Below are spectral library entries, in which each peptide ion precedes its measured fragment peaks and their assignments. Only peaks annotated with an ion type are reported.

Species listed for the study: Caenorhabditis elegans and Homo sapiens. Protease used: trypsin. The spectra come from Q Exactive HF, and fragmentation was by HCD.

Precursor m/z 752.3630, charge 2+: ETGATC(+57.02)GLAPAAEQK
129.102 | 31 (y1-18)
130.087 | 18 (y1-17)
147.113 | 40 (y1)
159.077 | 8 (int. TG)
169.097 | 8 (int. AP)
173.093 | 8 (int. AT)
203.104 | 8 (a2)
212.103 | 13 (int. TGA-18)
213.087 | 13 (b2-18)
230.113 | 13 (int. TGA)
240.135 | 15 (int. APA)
242.150 | 8 (int. GLA)
257.161 | 11 (y2-18)
258.146 | 24 (y2-17)
270.109 | 18 (b3-18)
275.172 | 19 (y2)
288.119 | 14 (b3)
331.142 | 14 (int. C(+57.02)GL)
341.145 | 13 (b4-18)
359.159 | 7 (b4)
369.178 | 18 (int. PAAE)
386.205 | 17 (y3-18)
404.214 | 11 (y3)
442.193 | 18 (b5-18)
475.247 | 15 (y4)
497.236 | 11 (int. PAAEQ)
643.343 | 100 (y6)
714.379 | 39 (y7)
827.462 | 9 (y8)
884.488 | 31 (y9)
1044.515 | 22 (y10)
Estimated confidence: near certain, 99%